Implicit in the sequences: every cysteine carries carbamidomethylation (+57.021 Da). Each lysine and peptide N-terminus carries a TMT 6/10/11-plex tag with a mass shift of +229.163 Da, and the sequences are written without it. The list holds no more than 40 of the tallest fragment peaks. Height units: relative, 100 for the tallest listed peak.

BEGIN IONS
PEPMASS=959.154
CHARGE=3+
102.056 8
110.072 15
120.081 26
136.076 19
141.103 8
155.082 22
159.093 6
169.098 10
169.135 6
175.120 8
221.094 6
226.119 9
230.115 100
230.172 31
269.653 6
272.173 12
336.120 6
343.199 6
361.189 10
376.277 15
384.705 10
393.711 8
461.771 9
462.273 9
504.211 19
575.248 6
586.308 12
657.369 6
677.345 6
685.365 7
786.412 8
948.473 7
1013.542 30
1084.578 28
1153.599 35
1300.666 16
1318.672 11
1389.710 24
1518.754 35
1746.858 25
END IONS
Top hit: GHNFTLNASFAEIDPAGYDALVIPGG
Chance of being right: 90%
Runners-up: none in contention
PTMs: only the fixed ones
Chemical formula: C128[13C]4H196N31[15N]O40
Explained intensity: 87%
Bonds covered: 12 of 25
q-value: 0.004
From protein: DJ-1/PfpI family protein (thiJ, Q0KEM7)
Taxon: Cupriavidus necator
Precursor neutral mass: 2874.440 Da
Assigned peaks: 102.056 E immonium, 110.072 H immonium, 120.081 F immonium, 136.076 Y immonium, 141.103 int PA-CO, 155.082 int PG, 169.098 int PA, 221.094 int GY, 226.119 int PAG, 230.115 y3+, 230.172 cleaved tag, 269.653 b3++, 336.120 int GYD, 343.199 y4+, 384.705 b5-H2O++, 393.711 b5++, 504.211 int PAGYD, 575.248 int PAGYDA, 586.308 b9++, 657.369 a4+, 685.365 b4+, 786.412 b5+, 1013.542 b7+, 1084.578 b8+, 1153.599 b9-H2O+, 1300.666 b10-H2O+, 1318.672 b10+, 1389.710 b11+, 1518.754 b12+, 1746.858 b14+

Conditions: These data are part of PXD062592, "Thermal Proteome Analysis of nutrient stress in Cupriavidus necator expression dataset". The sample is from Cupriavidus necator H16. Sample conditions: strain: H16; material: cells. The protease used was trypsin. Recorded on Q Exactive. Multiply charged fragments may be listed at their singly charged m/z, since the data were charge-deconvoluted.